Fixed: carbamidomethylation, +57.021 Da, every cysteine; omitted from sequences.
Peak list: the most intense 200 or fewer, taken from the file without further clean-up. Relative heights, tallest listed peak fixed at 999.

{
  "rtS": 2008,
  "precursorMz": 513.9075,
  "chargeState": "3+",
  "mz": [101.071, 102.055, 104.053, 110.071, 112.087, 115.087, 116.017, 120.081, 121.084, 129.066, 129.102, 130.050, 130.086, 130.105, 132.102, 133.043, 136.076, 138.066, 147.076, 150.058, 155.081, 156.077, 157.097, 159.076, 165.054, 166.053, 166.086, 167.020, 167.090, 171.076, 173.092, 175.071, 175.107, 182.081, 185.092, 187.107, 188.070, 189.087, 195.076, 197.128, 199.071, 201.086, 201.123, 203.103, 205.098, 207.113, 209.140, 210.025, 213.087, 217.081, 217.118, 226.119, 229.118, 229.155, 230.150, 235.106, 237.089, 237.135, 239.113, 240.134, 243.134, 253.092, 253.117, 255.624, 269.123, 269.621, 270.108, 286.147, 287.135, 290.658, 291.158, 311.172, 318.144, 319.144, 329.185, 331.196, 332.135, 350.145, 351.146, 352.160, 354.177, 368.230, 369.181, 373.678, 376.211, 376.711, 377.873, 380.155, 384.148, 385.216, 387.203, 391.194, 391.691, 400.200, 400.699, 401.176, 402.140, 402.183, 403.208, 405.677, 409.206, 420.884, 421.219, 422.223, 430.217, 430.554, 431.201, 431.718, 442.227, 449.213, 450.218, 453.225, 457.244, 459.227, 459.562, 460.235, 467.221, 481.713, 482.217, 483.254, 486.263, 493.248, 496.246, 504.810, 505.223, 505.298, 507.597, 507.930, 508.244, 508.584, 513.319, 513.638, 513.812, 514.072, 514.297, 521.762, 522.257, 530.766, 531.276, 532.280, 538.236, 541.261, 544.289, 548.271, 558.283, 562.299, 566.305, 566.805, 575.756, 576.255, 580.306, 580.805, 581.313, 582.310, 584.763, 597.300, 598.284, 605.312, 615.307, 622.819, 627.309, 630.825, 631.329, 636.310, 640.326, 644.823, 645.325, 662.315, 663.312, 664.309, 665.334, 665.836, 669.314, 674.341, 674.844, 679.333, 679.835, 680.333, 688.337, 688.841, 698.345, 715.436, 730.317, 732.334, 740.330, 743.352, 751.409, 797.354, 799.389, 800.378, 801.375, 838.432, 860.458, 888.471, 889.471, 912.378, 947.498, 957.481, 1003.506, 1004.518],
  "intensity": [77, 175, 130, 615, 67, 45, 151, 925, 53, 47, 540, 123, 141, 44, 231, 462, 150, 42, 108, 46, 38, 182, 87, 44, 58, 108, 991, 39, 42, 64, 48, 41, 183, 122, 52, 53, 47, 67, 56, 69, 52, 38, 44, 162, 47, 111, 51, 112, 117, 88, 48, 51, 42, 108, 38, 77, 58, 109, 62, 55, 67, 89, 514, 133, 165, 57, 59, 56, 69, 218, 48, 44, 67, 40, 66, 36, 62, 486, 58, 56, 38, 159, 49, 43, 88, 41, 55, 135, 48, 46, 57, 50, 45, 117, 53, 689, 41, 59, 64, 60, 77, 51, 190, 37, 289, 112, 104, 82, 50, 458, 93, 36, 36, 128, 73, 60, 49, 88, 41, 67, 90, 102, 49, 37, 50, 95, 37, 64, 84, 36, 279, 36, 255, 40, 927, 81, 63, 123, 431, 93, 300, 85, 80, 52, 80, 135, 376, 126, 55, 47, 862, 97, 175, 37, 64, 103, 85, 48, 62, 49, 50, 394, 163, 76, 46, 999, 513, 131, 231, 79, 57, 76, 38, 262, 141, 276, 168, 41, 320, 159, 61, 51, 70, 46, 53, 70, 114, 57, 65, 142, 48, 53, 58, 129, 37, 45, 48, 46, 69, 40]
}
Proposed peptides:
#1 TTKEAPDGCPDHVL | confident
Formula: C64H102N18O24S
Theoretical neutral mass: 1538.7035 Da
Mass error: -1.8 ppm
Share of listed intensity explained: 18%
Bond coverage: 9 of 13
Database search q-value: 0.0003
Taxon: Homo sapiens
Neutral mass: 1538.701 Da
Order taken from the database: E4-A5, P6-D7, H12-V13
Annotation: imm. E = 102.055 | imm. H = 110.071 | y1 = 132.102 | imm. C(cam) = 133.043 | b3-H2O^2 = 157.097 | a2 = 175.107 | b2-H2O = 185.092 | b2 = 203.103 | y5^2 = 290.658 | y5^2 iso1 = 291.158 | b3 = 331.196 | y3 = 368.230 | b8-H2O^2 = 391.691 | b4-H2O = 442.227 | y4 = 483.254 | y9^2 = 505.223 | b5 = 531.276 | b5 iso1 = 532.280 | y5-H2O = 562.299 | y5 = 580.306 | y5 iso1 = 581.313 | y12^2 = 669.314 | b7 = 743.352 | y7 = 797.354 | b8 = 800.378 | b8 iso1 = 801.375

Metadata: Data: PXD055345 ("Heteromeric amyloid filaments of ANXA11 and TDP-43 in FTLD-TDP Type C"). The material is from Homo sapiens. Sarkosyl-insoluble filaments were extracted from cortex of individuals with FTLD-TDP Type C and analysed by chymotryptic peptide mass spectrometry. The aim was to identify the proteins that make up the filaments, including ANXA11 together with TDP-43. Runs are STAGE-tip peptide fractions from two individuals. Sample conditions: material: prefrontal cortex, sarkosyl-insoluble filament extract; clinical group: FTLD-TDP type C; extract: sarkosyl-insoluble, chymotrypsin digest; fraction: 1. Proteins were proteolysed with chymotrypsin. Which instrument and fragmentation? Q Exactive Plus and HCD.